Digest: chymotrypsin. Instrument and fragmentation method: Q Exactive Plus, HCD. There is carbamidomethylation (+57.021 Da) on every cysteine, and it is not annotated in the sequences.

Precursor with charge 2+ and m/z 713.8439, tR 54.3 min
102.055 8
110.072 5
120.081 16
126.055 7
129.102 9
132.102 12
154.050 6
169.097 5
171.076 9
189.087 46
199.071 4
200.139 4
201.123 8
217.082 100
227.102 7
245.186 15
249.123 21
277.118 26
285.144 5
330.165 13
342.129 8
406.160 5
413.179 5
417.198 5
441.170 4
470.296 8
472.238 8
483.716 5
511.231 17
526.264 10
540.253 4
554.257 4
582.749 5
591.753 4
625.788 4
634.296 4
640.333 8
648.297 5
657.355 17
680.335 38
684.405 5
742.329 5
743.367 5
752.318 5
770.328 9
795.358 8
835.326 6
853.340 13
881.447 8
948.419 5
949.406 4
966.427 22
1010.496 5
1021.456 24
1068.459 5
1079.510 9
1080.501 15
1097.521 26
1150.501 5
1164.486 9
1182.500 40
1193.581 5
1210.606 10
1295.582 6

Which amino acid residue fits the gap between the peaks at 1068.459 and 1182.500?
Observed 114.041, residue mass 114.043, matched to asparagine (N).

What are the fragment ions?
217.08 = b2, 189.09 = a2, 1182.50 = b11, 1097.52 = y10, 657.36 = y6, 245.19 = y2, 1080.50 = y10-NH3, 330.17 = b3, 132.10 = y1, 1210.61 = y11, 526.26 = internal-PNSNL, 770.33 = b7, 1164.49 = b11-H2O, 1079.51 = y10-H2O, 201.12 = internal-IS, 640.33 = y6-NH3, 102.06 = imm E, 881.45 = y8, 1295.58 = b12, 1193.58 = y11-NH3, 648.30 = b12²⁺, 417.20 = b4, 110.07 = imm H, 752.32 = b7-H2O, 582.75 = b11-H2O²⁺, 413.18 = internal-PNSN, 1068.46 = b10, 1010.50 = y9, 591.75 = b11²⁺, 540.25 = y10-H2O²⁺, 199.07 = b2-H2O, 441.17 = internal-SESH

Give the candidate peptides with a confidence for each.
* SEISESHPNSNLL (high)

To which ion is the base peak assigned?
The peak at m/z 217.082 comes from b2, that is, the first 2 residues (SE), charge 1+.

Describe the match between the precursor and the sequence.
The error is -0.2 ppm relative to the theoretical m/z of 713.8441.

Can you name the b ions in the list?
b2, b3, b4, b7, b10, b11 and b12.